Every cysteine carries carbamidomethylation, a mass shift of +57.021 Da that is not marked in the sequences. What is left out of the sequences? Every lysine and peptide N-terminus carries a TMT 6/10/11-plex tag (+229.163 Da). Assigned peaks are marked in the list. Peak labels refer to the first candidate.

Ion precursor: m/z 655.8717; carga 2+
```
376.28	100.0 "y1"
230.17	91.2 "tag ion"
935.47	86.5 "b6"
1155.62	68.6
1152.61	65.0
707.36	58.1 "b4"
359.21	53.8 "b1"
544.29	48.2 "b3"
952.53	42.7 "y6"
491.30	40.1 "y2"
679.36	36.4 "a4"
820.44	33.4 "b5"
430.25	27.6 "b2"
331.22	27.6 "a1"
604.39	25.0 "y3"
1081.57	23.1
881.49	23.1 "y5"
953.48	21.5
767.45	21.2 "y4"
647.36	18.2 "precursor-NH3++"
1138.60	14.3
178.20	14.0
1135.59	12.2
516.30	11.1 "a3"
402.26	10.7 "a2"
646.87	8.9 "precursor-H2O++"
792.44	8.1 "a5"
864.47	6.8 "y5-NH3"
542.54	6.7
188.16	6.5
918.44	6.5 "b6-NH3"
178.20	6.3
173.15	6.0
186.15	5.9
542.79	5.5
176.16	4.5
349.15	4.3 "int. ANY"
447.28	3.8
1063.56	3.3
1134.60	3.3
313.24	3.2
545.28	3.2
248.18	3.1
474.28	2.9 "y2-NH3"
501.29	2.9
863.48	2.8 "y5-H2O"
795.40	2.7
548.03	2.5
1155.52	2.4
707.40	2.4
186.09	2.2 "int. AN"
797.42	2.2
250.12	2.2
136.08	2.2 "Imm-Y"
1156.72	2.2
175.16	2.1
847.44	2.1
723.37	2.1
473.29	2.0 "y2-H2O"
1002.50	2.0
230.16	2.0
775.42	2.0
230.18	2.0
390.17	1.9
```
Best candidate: EANYIDK (secure, 99%)
Mods: only the fixed ones | Formula: C53[13C]8H97N11[15N]2O18 | Cleavages seen: 6 of 6 | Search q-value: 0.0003 | Protein match: Quinone oxidoreductase (Cryz, P47199) | Location: 202-208 | Taxon: Mus musculus | Measured neutral mass: 1309.729 Da

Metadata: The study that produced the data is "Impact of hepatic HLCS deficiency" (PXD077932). Sampled organism(s): Mus musculus. Sample details: run type: fraction series; material: liver; genotype: Hlcs floxed; time: 24 h fasted; tmt mix: eGFP-injected control and iCre-injected Hlcs liver knockout; fraction: 16. Enzyme used for proteolysis: trypsin. MS2 spectra: HCD, acquired on Orbitrap Fusion Lumos.